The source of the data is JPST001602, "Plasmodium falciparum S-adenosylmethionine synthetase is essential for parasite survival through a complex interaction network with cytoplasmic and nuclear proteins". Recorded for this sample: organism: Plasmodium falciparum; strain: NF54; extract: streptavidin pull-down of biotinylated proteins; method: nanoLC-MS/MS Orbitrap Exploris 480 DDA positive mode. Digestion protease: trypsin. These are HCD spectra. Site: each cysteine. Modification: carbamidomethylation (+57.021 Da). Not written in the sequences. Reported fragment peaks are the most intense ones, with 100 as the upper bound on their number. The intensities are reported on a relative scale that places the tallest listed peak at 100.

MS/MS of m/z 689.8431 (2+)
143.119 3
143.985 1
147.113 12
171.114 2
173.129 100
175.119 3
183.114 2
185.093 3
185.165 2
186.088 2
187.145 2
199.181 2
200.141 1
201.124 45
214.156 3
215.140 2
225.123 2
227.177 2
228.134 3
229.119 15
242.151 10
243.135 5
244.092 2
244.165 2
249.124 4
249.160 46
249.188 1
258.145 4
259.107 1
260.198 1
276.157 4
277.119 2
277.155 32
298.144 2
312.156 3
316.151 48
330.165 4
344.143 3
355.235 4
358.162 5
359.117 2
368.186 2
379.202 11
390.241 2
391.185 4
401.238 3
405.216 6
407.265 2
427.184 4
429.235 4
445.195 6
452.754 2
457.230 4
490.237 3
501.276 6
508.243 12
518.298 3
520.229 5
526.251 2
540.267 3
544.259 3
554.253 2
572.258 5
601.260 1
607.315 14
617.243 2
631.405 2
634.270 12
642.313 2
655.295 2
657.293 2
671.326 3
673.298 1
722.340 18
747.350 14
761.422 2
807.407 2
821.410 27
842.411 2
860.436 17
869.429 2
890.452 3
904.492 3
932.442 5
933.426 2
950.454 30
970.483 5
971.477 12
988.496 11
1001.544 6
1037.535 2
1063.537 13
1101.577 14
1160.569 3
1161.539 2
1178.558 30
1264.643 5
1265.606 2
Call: SLDLEVDVETMK
P(correct): 99%
Other possibilities: nothing close
Formula: C58H99N13O23S
Mass error: +1.4 ppm
Matched intensity: 57%
Backbone bonds with an ion: 9 of 11
Precursor neutral mass: 1377.672 Da
Residues the ladder does not order: S1-L2, T10-M11
Ion assignments:
mz,ion
147.113,y1
173.129,a2
183.114,b2-H2O
201.124,b2
215.140,internal LE-CO
225.123,internal LE-H2O
229.119,internal LD
243.135,internal LE
298.144,b3-H2O
312.156,internal VET-H2O
316.151,b3
330.165,internal VET
344.143,internal EVD
358.162,internal DLE
379.202,y3
401.238,a4
429.235,b4
445.195,internal DVET
457.230,internal DLEV
490.237,y4-H2O
508.243,y4
540.267,b5-H2O
607.315,y5
722.340,y6
821.410,y7
932.442,y8-H2O
933.426,y8-NH3
950.454,y8
1063.537,y9
1161.539,y10-NH3
1178.558,y10
Likely also present: IYIQLLNEDEK, 2+, precursor 689.37. Ions: y2 276.157, b2 277.155, b3 390.241, y3 391.185, b4 518.298, y4 520.229, y5 634.270, y6 747.350, y7 860.436, y8 988.496, y9 1101.577, y10 1264.643